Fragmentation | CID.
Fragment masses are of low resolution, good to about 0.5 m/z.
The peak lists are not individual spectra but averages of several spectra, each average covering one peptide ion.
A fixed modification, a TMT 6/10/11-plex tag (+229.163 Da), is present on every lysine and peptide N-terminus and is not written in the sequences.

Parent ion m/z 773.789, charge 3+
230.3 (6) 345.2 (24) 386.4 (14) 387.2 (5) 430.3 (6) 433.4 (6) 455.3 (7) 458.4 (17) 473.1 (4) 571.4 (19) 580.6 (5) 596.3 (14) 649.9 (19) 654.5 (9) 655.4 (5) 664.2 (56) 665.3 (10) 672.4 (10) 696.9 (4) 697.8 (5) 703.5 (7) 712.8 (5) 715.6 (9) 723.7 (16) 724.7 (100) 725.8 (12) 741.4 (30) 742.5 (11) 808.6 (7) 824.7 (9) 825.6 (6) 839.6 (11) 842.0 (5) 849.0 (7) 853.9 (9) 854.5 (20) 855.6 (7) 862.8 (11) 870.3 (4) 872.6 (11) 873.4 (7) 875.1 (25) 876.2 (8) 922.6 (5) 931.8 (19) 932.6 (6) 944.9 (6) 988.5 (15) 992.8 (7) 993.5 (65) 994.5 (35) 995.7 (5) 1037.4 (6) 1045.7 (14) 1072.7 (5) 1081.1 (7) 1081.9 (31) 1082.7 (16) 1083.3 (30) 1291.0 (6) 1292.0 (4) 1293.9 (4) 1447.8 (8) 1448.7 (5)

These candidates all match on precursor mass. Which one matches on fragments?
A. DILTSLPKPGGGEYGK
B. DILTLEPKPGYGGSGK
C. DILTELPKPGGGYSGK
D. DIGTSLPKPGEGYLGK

The answer is A. b and y ions that find a matching peak: 20 for A, 12 for B, 12 for C and 8 for D.

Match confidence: 99%
Assigned peaks: [(345.2, "b1"), (430.3, "a2"), (433.4, "y2"), (458.4, "b2"), (571.4, "b3"), (596.3, "y3"), (654.5, "b4-H2O"), (655.4, "b4-H2O 13C"), (664.2, "b8 2+"), (672.4, "b4"), (703.5, "b9-H2O 2+"), (712.8, "b9 2+"), (715.6, "y10-H2O 2+"), (724.7, "y10 2+"), (741.4, "b10 2+ or b5-H2O"), (824.7, "y12 2+"), (839.6, "y6"), (853.9, "b13-H2O 2+ or b13-NH3 2+"), (854.5, "b6-H2O"), (855.6, "b6-H2O 13C"), (862.8, "b13 2+"), (872.6, "b6"), (873.4, "b6 13C"), (875.1, "y13 2+"), (922.6, "y14-H2O 2+"), (931.8, "y14 2+"), (988.5, "y15 2+"), (993.5, "y8"), (994.5, "y8 13C"), (1447.8, "y10"), (1448.7, "y10 13C")]